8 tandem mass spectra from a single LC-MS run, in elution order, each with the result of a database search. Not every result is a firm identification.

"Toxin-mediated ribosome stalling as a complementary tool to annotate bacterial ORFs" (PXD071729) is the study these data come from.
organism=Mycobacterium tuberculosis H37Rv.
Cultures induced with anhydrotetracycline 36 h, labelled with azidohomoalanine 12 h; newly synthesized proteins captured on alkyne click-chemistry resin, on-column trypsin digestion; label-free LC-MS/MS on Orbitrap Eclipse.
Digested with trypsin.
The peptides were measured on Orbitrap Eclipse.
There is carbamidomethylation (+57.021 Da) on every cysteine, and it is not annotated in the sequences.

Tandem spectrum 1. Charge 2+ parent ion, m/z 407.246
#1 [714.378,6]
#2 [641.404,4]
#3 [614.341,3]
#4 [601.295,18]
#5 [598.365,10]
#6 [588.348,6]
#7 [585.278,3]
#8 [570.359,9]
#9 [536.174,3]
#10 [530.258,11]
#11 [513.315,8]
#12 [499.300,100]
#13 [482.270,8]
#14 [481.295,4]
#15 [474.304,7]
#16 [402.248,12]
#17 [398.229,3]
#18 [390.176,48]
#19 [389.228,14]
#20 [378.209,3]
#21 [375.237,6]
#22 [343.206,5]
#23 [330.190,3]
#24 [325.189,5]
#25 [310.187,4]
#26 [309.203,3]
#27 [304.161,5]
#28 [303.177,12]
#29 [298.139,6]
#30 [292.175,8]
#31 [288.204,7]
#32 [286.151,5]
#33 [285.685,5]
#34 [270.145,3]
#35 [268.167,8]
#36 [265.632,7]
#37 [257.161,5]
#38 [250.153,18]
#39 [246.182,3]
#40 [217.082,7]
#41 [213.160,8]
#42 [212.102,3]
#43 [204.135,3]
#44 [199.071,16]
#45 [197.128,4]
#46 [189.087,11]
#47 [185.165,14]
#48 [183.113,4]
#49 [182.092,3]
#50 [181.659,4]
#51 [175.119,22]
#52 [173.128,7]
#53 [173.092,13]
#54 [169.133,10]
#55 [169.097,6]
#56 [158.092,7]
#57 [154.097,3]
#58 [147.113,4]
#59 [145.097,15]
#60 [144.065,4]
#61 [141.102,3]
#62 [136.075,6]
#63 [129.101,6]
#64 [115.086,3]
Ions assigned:
y1+ 147.11
y2+ 204.14
y6+ 570.36
y6++ 285.69
y7+ 641.40
b2+ 173.09
y1-H2O+ 129.10
a2+ 145.10
Candidate: TAAPAVVGK - 0.65
Precursor neutral mass: 812.477 Da

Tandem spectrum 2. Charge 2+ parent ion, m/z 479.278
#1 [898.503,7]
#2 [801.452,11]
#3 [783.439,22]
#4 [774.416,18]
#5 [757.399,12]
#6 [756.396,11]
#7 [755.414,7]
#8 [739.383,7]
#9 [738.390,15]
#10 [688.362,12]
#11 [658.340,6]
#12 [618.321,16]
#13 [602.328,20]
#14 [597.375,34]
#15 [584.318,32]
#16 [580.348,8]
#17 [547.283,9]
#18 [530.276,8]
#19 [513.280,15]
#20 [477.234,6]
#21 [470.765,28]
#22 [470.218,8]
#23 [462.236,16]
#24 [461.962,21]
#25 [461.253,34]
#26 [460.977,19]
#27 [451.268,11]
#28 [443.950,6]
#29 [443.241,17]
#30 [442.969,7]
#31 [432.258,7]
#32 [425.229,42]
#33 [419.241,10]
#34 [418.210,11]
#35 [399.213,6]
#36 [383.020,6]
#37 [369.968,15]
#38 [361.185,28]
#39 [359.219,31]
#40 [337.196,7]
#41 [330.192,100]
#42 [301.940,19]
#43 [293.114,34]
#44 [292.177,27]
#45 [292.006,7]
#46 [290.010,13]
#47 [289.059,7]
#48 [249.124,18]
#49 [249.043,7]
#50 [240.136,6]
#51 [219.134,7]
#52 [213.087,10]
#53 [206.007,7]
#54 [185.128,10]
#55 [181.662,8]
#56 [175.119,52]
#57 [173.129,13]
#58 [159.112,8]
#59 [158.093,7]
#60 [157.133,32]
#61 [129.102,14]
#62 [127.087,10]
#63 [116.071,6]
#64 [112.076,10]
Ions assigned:
y1+ 175.12
y3+ 361.19
y6+ 688.36
y7+ 801.45
b5+ 597.38
b7+ 783.44
y1-NH3+ 158.09
b5-NH3+ 580.35
precursor-NH3++ 470.77
Candidate: RIVIDADR - 0.98
PTMs: none
Elemental formula: C40H72N14O13
Cleavages seen: 4 of 7
Species: Mycobacterium tuberculosis
Precursor neutral mass: 956.541 Da

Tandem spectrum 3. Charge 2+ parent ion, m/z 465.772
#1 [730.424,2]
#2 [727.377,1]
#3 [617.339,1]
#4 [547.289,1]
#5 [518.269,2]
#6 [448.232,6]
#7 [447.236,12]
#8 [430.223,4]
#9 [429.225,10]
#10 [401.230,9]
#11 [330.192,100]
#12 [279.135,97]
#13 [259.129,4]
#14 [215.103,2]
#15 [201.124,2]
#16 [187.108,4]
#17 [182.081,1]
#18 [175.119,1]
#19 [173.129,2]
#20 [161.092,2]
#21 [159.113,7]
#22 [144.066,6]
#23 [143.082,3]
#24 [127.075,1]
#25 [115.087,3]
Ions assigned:
y1+ 175.12
y5+ 518.27
y6+ 617.34
y7+ 730.42
b2+ 201.12
a2+ 173.13
Candidate: TVLVTGANR - 0.90
PTMs: none
Elemental formula: C39H71N13O13
Cleavages seen: 4 of 8
Species: Mycobacterium tuberculosis
Precursor neutral mass: 929.529 Da

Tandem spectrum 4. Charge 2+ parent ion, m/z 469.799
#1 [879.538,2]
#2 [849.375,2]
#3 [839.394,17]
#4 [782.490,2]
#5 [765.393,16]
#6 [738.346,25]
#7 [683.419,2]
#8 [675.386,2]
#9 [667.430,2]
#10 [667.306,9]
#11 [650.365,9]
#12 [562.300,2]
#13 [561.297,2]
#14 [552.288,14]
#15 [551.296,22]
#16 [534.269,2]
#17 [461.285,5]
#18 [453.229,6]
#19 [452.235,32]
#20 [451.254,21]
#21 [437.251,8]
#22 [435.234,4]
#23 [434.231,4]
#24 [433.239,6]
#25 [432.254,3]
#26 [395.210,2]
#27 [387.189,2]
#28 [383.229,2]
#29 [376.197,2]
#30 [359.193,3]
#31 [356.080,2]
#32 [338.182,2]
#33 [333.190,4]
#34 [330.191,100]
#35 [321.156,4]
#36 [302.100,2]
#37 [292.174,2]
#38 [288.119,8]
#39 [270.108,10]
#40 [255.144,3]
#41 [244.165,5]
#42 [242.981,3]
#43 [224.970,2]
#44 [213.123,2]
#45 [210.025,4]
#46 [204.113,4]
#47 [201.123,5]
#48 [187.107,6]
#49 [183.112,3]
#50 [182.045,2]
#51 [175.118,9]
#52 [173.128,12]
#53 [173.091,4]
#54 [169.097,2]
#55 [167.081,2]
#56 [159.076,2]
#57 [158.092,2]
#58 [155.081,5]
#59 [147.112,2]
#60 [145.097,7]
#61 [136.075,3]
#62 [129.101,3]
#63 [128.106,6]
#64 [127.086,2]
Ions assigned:
y1+ 175.12
y7+ 683.42
y8+ 782.49
b7+ 667.43
y1-NH3+ 158.09
y2-NH3+ 255.14
y8-NH3++ 383.23
precursor-NH3++ 461.29
Candidate: RVVAALGPR - 0.90
PTMs: none
Elemental formula: C41H75N15O10
Cleavages seen: 4 of 8
Species: Mycobacterium tuberculosis
Precursor neutral mass: 937.583 Da
Likely also present: ATDVVGGYR/2 at m/z 469.24, with b2+ 173.09, b3+ 288.12, y2+ 338.18, b4+ 387.19, y5+ 551.30, y6+ 650.37, y7+ 765.39

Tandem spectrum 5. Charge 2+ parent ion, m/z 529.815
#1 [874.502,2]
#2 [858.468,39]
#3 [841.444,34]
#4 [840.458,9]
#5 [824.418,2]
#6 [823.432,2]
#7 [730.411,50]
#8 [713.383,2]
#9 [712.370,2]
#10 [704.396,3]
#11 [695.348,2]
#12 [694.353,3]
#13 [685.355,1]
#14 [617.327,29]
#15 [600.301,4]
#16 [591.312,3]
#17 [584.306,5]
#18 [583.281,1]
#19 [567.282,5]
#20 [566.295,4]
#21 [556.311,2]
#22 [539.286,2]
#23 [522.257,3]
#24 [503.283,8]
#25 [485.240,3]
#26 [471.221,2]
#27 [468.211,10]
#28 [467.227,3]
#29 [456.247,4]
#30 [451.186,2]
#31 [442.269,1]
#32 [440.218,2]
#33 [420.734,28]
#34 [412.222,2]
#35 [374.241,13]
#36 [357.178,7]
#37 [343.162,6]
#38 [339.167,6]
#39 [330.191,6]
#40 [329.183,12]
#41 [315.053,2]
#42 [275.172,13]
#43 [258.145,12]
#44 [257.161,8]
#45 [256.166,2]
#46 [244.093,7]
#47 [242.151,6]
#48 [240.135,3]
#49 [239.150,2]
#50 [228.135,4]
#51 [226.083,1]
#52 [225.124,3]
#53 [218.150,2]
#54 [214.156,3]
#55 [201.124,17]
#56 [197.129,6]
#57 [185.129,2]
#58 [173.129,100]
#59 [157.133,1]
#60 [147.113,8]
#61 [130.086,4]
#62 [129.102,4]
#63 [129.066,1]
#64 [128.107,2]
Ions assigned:
y1+ 147.11
y6+ 591.31
y7+ 704.40
y9+ 874.50
b2+ 185.13
b3+ 256.17
y1-H2O+ 129.10
y1-NH3+ 130.09
a2+ 157.13
Candidate: LAAVLGTGQTK - 0.75; LAAVLGTGTQK - 0.15
Two adjacent residues could be the other way round.
Precursor neutral mass: 1057.615 Da
Likely also present: SLQLNEVQK/2 at m/z 529.80, with b2+ 201.12, y2+ 275.17, b3+ 329.18, y3+ 374.24, b4+ 442.27, y4+ 503.28, b5+ 556.31, y5+ 617.33, b6+ 685.36, y6+ 730.41, y7+ 858.47

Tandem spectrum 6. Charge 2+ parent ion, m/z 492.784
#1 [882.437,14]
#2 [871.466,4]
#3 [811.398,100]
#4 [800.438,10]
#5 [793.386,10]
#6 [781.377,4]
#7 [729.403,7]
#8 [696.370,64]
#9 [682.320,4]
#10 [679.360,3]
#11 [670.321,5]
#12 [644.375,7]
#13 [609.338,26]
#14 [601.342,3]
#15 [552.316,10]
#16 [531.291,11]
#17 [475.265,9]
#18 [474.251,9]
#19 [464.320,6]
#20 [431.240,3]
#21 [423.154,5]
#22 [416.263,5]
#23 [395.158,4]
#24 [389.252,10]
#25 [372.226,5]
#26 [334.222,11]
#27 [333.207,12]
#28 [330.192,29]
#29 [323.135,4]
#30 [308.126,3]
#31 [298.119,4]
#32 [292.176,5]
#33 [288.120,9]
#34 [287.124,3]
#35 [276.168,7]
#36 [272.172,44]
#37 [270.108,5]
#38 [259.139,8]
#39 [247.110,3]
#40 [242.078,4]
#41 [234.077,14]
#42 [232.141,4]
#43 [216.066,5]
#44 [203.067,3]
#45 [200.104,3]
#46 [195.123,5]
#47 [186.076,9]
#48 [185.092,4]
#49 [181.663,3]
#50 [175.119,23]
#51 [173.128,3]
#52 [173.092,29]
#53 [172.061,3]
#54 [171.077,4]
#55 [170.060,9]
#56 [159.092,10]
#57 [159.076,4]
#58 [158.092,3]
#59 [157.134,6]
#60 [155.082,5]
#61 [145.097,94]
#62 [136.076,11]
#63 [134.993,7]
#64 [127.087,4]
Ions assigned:
y1+ 175.12
y5+ 601.34
y7+ 729.40
y8+ 800.44
y1-NH3+ 158.09
a2+ 157.13
Candidate: LAAGAQNAIR - 0.90
PTMs: none
Elemental formula: C41H73N15O13
Cleavages seen: 4 of 9
Species: Mycobacterium tuberculosis
Precursor neutral mass: 983.553 Da
Likely also present: TADSGYLTR/2 at m/z 492.24, with b2+ 173.09, y2+ 276.17, b3+ 288.12, y3+ 389.25, y4+ 552.32, y5+ 609.34, y6+ 696.37, y7+ 811.40, y8+ 882.44

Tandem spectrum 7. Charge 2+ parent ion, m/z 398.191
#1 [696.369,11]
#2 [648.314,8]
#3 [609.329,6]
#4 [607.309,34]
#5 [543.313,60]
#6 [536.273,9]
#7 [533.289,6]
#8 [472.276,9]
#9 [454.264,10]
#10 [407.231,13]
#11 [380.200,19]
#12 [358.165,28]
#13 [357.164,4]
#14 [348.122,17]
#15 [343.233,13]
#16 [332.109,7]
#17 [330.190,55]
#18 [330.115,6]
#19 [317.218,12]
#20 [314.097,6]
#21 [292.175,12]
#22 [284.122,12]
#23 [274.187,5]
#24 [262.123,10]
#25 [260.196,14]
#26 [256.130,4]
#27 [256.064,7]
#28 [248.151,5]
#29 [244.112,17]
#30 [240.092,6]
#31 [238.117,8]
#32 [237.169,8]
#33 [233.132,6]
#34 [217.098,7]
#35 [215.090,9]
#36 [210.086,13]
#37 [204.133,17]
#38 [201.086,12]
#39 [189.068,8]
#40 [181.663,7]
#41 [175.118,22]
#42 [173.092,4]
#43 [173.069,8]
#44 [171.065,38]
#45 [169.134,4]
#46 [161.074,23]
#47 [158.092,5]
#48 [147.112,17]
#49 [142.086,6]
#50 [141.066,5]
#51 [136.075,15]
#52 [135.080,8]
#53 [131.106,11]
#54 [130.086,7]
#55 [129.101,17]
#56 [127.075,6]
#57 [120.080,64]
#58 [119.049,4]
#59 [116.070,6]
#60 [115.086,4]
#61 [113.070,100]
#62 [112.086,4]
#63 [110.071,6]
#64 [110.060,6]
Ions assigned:
y1+ 147.11
y2+ 260.20
y3+ 407.23
y4+ 536.27
y5+ 607.31
b2+ 189.07
y1-H2O+ 129.10
y1-NH3+ 130.09
y3-CH4SO+ 343.23
y4-CH4SO+ 472.28
y5-CH4SO+ 543.31
a2+ 161.07
Candidate: GMAEM[Oxidation]LK - 0.90
PTMs: oxidation on M5
Elemental formula: C32H58N8O11S2
Cleavages seen: 5 of 6
Species: Mycobacterium tuberculosis
Precursor neutral mass: 794.367 Da

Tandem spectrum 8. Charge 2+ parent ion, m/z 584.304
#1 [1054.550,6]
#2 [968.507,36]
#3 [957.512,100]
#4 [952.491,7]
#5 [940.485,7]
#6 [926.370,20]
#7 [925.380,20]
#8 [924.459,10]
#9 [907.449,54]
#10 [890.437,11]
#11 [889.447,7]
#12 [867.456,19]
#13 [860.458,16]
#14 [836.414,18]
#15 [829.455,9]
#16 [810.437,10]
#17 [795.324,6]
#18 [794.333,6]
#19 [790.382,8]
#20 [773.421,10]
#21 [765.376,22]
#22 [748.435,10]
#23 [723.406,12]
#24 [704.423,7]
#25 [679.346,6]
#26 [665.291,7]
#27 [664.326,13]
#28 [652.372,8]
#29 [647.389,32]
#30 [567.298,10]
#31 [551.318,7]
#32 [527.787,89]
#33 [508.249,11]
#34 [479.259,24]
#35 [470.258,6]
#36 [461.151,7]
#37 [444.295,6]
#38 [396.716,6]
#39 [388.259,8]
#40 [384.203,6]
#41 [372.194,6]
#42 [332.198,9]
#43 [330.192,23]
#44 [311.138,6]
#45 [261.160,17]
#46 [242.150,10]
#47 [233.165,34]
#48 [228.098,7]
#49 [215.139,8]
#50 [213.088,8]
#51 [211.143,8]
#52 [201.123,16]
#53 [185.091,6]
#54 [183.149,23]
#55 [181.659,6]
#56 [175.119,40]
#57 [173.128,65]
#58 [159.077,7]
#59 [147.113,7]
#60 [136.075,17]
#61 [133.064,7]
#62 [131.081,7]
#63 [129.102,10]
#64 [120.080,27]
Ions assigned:
y1+ 175.12
y6+ 664.33
y7+ 765.38
y8+ 836.41
y9+ 907.45
b2+ 261.16
b3+ 332.20
y9-H2O+ 889.45
a2+ 233.17
F immonium 120.08
Candidate: FLAATSSDTVR - 0.99
PTMs: none
Elemental formula: C50H82N14O18
Cleavages seen: 5 of 10
Species: Mycobacterium tuberculosis
Precursor neutral mass: 1166.593 Da
Likely also present: SLTGSATYAVAK/2 at m/z 584.81, with y1+ 147.11, b2+ 201.12, y4+ 388.26, y5+ 551.32, y6+ 652.37, y7+ 723.41, y8+ 810.44, y9+ 867.46, y10+ 968.51